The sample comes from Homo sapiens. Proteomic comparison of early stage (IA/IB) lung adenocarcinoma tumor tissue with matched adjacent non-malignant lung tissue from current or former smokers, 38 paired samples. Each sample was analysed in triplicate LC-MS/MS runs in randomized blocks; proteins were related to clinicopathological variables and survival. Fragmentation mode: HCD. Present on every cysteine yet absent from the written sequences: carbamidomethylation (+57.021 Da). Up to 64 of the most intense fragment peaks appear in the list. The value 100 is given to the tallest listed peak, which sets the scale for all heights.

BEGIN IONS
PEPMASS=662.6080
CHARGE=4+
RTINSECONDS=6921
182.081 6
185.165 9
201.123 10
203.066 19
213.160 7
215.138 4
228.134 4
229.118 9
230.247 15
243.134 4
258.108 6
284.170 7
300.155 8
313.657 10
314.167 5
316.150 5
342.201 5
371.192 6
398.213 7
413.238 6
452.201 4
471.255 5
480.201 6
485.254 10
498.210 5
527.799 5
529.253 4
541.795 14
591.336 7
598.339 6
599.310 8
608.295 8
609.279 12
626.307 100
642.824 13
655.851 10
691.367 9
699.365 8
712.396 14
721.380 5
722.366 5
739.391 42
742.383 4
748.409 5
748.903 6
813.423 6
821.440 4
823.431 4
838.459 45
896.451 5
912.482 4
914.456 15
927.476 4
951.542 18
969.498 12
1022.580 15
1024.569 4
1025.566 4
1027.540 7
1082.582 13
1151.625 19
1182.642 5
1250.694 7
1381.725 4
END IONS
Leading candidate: SDIGGLDKQIQELVEAIVLPMNHK
Estimated confidence: near certain
Other candidates: nothing close
Mods: none | Formula: C116H195N31O37S | Theoretical neutral mass: 2646.4051 Da | Precursor mass error: -0.8 ppm | Share of listed intensity explained: 70% | Backbone bonds with an ion: 15 of 23 | Order not shown by the fragments: S1-D2, G4-Q9, Q11-E12, H23-K24
Peak assignments: {"185.165": "int LV-28", "201.123": "int DI-28", "203.066": "b2", "213.160": "int LV", "215.138": "int EL-28", "228.134": "int IGG", "229.118": "int DI", "243.134": "int EL", "258.108": "int QE", "284.170": "y2", "300.155": "int VEA", "313.657": "y5^2", "316.150": "b3", "342.201": "int ELV", "371.192": "int IQE", "398.213": "y3", "413.238": "int LVEA", "480.201": "int PMNH", "529.253": "y4", "609.279": "y5-17", "626.307": "y5", "642.824": "b12^2", "699.365": "b13^2", "722.366": "y6-17", "739.391": "y6", "748.903": "b14^2", "813.423": "b15^2", "821.440": "y7-17", "838.459": "y7", "896.451": "b9-18", "914.456": "b9", "951.542": "y8", "1022.580": "y9", "1027.540": "b10", "1151.625": "y10", "1250.694": "y11"}